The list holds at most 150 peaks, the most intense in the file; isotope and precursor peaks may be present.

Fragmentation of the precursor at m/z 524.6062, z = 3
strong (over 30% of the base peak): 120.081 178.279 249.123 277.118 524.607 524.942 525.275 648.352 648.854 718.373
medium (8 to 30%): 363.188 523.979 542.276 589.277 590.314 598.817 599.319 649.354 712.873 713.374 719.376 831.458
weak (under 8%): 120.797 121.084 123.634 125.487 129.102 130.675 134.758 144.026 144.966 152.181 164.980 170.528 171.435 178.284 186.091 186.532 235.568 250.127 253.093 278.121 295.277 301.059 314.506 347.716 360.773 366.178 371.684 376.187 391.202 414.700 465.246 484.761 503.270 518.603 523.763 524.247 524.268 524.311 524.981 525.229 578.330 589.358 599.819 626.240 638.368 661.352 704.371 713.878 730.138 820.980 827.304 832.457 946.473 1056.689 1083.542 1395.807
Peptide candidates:
1) FEVIDHIGAGAVSEK (prob. 99%)
Elemental formula: C70H110N18O23; Theoretical neutral mass: 1570.7991 Da; Matched intensity: 76%; Cleavages seen: 10 of 14; Protein: Molybdopterin molybdenumtransferase (moeA, O31703); Position in protein: 78-92; Neutral mass: 1570.797 Da; Order taken from the database: G10-V12, S13-K15
Explained peaks: F immonium 120.081, F immonium 13C 121.084, y1-H2O 129.102, a2 249.123, a2 13C 250.127, DH internal 253.093, b2 277.118, b2 13C 278.121, y3 363.188, IDH internal 366.178, b3 376.187, VIDH internal 465.246, y10^2 484.761, precursor-H2O^3 518.603, precursor^3 524.607, precursor^3 13C 524.942, precursor^3 13C2 525.275, y11^2 542.276, y6 590.314, y12^2 598.817, y12^2 13C 599.319, y12^2 13C2 599.819, y13^2 648.352, y13^2 13C 648.854, y13^2 13C2 649.354, y7 661.352, y14^2 712.873, y14^2 13C 713.374, y14^2 13C2 713.878, y8 718.373, y8 13C 719.376, y9 831.458, y9 13C 832.457, y11 1083.542

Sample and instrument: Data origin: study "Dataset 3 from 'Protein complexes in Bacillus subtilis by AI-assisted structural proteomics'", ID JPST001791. Sample origin: Bacillus subtilis subsp. subtilis str. 168. Sample conditions: strain: 168; material: cells, soluble proteome; treatment: in-cell crosslinking with DSSO; extract: crosslinked peptides enriched by cation exchange and size exclusion chromatography. Enzyme used for proteolysis: trypsin. Instrument used: Orbitrap Fusion Lumos.